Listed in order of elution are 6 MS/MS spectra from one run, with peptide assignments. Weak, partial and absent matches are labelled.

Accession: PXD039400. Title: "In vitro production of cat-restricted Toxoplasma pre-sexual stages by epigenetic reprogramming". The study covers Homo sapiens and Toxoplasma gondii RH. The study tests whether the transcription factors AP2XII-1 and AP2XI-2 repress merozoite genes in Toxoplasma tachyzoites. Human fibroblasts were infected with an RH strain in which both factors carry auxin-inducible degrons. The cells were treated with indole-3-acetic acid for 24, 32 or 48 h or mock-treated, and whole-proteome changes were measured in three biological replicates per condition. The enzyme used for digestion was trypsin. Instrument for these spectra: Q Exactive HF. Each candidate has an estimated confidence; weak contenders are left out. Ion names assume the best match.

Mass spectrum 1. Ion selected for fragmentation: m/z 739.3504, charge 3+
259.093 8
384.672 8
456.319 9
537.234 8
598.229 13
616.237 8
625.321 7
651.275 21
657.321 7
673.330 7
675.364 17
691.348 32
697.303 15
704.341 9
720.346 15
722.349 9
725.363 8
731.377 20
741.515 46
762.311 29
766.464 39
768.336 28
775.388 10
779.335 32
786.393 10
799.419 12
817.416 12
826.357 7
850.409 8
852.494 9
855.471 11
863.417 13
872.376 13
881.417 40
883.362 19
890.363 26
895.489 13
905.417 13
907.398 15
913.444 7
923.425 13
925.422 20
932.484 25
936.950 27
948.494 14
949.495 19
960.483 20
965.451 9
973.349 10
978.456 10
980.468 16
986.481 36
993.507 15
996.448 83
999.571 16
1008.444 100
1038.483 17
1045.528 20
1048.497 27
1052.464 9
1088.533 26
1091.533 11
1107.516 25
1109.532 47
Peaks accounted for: [(537.234, "y4"), (651.275, "y5 +N"), (779.335, "y6 +Q"), (907.398, "y7 +Q"), (1008.444, "y8 +T"), (1107.516, "y9 +V"), (826.357, "b7"), (925.422, "b8 +V"), (996.448, "b9 +A"), (1109.532, "b10 +L"), (762.311, "y6-NH3"), (890.363, "y7-NH3"), (863.417, "y15-H2O 2+"), (936.950, "y16-H2O 2+"), (978.456, "b9-H2O"), (1091.533, "b10-H2O"), (598.229, "int PM(ox)THD"), (697.303, "int PM(ox)THDV")]
Best match: IDPM(ox)THDVALVTQQNW(diox)DGK
Confidence: very low

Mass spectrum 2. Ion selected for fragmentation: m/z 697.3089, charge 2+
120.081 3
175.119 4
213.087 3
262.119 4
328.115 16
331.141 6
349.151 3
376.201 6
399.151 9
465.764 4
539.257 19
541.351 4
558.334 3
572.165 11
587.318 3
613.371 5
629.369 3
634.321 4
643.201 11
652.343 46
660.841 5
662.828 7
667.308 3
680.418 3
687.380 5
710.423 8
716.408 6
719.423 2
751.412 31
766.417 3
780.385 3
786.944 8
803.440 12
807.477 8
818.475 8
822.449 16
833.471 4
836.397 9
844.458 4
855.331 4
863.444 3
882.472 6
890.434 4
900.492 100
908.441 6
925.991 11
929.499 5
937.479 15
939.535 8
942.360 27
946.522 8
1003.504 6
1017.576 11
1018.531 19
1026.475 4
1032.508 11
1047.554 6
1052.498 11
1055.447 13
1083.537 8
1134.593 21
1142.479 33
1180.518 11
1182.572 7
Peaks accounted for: [(175.119, "y1 +R"), (376.201, "y3 +SN"), (539.257, "y4 +Y"), (652.343, "y5 +L"), (751.412, "y6 +V"), (822.449, "y7 +A"), (937.479, "y8 +D"), (1052.498, "y9 +D"), (572.165, "b5"), (643.201, "b6 +A"), (634.321, "y5-H2O"), (328.115, "int PDD"), (399.151, "int PDDA")]
Best match: C(pyrocam)TPDDAVLYSNR
Confidence: medium

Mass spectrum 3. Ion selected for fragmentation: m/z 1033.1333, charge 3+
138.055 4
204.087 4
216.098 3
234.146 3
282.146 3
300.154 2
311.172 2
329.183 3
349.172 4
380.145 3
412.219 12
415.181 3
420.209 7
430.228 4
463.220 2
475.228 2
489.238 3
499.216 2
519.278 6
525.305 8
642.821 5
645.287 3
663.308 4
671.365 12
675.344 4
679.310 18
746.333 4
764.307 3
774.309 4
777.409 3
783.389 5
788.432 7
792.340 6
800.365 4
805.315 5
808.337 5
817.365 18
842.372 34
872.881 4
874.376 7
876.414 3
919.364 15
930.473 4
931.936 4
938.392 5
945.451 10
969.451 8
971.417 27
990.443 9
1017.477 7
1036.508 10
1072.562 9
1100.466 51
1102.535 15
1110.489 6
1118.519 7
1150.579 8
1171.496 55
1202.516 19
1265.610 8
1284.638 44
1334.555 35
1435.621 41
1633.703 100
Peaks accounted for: [(234.146, "y2 +SK"), (349.172, "y3 +D"), (420.209, "y4 +A"), (519.278, "y5 +V"), (679.310, "y6 +C(cam)"), (842.372, "y7 +Y"), (971.417, "y8 +E"), (1100.466, "y9 +E"), (1171.496, "y10 +A"), (1334.555, "y11 +Y"), (1435.621, "y12 +T"), (1633.703, "y14 +PT"), (817.365, "y14 2+"), (216.098, "b2 +NT"), (329.183, "b3 +L"), (430.228, "b4 +T"), (872.881, "y15-NH3 2+"), (311.172, "b3-H2O"), (412.219, "b4-H2O"), (525.305, "b5-H2O"), (800.365, "b7-NH3"), (1202.516, "b12-H2O"), (282.146, "int PTT-H2O"), (300.154, "int PTT"), (463.220, "int PTTY")]
Best match: NTLTINC(cam)GSDGSLQPTTYAEEYC(cam)VADSK via the M+3 peak
Confidence: high

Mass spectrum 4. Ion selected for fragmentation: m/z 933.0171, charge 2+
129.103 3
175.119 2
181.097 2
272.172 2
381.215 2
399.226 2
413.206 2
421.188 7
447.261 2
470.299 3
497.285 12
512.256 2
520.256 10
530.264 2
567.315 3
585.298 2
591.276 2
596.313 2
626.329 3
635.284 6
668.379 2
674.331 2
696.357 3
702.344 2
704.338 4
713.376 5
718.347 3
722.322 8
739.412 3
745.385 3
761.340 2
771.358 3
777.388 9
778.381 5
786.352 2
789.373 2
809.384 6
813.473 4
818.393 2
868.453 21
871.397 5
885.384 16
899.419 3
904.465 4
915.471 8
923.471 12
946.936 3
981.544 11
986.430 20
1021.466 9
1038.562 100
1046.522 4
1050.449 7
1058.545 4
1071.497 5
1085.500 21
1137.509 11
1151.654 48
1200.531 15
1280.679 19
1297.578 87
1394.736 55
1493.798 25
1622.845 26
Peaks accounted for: [(175.119, "y1 +R"), (272.172, "y2 +P"), (497.285, "y5 +PAG"), (626.329, "y6 +E"), (739.412, "y7 +I"), (868.453, "y8 +E"), (981.544, "y9 +I"), (1038.562, "y10 +G"), (1151.654, "y11 +I"), (1280.679, "y12 +E"), (1394.736, "y13 +N"), (1493.798, "y14 +V"), (1622.845, "y15 +E"), (470.299, "b4"), (713.376, "b6 +NE"), (567.315, "b5-NH3"), (696.357, "b6-NH3")]
Best match: KLEVNEIGIEIEPAGPR via the M+1 peak
Confidence: high

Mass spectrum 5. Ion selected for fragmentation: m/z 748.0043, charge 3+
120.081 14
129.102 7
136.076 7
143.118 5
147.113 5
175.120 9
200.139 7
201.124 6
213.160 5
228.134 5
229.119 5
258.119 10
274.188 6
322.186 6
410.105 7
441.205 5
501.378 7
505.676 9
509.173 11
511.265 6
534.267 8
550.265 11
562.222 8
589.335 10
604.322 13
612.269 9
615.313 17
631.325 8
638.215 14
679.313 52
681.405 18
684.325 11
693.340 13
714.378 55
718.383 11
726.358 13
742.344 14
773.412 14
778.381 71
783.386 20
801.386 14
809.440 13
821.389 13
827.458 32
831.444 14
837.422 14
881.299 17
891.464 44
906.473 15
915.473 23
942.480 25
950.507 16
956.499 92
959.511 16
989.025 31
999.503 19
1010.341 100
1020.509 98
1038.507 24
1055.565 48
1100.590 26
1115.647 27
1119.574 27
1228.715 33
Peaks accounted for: [(175.120, "y1 +R"), (274.188, "y2 +V"), (550.265, "y4 +M(ox)E"), (679.313, "y5 +E"), (778.381, "y6 +V"), (891.464, "y7 +L"), (1020.509, "y8 +E"), (1119.574, "y9 +V"), (410.105, "b3 +MDM(diox)"), (509.173, "b4 +V"), (638.215, "b5 +E"), (881.299, "b7 +DQ"), (1010.341, "b8 +E"), (615.313, "y5-CH4SO"), (714.378, "y6-CH4SO"), (827.458, "y7-CH4SO")]
Best match: MDM(diox)VEDQELVELVEM(ox)EVR
Confidence: low
Next best: M(diox)DMVEDQELVELVEM(ox)EVR - low

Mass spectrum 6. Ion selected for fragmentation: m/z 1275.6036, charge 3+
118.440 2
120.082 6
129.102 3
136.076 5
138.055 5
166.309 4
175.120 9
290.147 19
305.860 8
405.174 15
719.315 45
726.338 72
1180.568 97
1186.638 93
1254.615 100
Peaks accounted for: [(175.120, "y1 +R"), (290.147, "y2 +D"), (405.174, "y3 +D"), (719.315, "y6 +GWA"), (726.338, "b8"), (1180.568, "b12")]
Best match: AAAQPTDAPQTQPSTDASGLGVESIGAALQAAEGWADDR via the M+1 peak
Confidence: very low
Next best: AAAQPTDAPQTQPSTDASGLGVESIGAALQ(deam)AAEGWADDR - very low